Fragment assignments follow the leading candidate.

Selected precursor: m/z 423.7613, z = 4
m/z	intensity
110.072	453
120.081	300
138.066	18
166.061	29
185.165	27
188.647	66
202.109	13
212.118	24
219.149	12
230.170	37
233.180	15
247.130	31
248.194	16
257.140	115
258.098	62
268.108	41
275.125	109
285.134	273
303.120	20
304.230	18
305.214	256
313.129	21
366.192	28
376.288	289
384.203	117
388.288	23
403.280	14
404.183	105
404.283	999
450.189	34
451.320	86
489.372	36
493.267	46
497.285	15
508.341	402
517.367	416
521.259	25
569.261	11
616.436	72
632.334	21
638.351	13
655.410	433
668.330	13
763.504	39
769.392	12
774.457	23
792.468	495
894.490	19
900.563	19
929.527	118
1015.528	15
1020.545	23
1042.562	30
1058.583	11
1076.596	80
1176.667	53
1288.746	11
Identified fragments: 451.320 [y1] | 508.341 [y2] | 655.410 [y3] | 792.468 [y4] | 929.527 [y5] | 1076.596 [y6] | 1288.746 [y8] | 404.283 [b1] | 517.367 [b2] | 616.436 [b3] | 763.504 [b4] | 900.563 [b5] | 774.457 [y4-H2O] | 376.288 [a1] | 489.372 [a2] | 247.130 [int(HH-CO)] | 257.140 [int(FH-CO)] | 275.125 [int(HH)] | 285.134 [int(FH)] | 384.203 [int(VFH)] | 497.285 [int(IVFH)] | 521.259 [int(VFHH)] | 569.261 [int(FHHF)] | 110.072 [immonium H] | 120.081 [immonium F] | 305.214 [whole tag]
Possible identities:
  (tmtpro)-VIVFHHFGK(tmtpro) [99%]
Modifications: a TMTpro tag on the N-terminus and a TMTpro tag on K9; Elemental formula: C70[13C]14H128N16[15N]4O16; Calculated mass: 1691.0168 Da; Error: -0.4 ppm; Cleavages seen: 8 of 8; From protein: Carnitine O-acetyltransferase (CRAT, A0A9F2RDZ1); Protein positions: 439-447; Protein's organism: Python bivittatus

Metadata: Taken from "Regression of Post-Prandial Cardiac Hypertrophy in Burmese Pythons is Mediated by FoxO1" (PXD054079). Organism(s): Python bivittatus. Sample details: material: heart ventricle tissue; mixed: pooled feeding timepoints (TMT multiplex). Digestion was done with trypsin. MS/MS acquired on Q Exactive HF-X. Processing: isotope clusters collapsed and converted to charge 1; other peaks left as measured.